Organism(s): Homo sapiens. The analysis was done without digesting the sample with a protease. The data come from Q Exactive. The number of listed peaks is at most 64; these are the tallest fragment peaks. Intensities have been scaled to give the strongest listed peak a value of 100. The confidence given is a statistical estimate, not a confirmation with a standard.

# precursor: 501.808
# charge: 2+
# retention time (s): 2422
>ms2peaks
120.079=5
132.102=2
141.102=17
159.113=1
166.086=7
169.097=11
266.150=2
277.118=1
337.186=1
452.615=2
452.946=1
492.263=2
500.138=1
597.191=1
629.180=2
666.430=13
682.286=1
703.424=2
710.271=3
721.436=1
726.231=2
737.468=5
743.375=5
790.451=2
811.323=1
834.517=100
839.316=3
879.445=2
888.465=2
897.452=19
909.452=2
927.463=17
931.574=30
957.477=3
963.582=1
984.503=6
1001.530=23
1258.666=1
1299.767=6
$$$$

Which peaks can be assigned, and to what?
ion	m/z
y1	132.102
a2	141.102
b2	169.097
b3	266.150
b4	337.186
y6	666.430
y7	737.468
y8	834.517
y9	931.574

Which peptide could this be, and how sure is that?
APPAPRPLAL
Conf.: 0.98

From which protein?
Protein strawberry notch homolog 2 (SBNO2, Q9Y2G9), residues 1240 to 1249.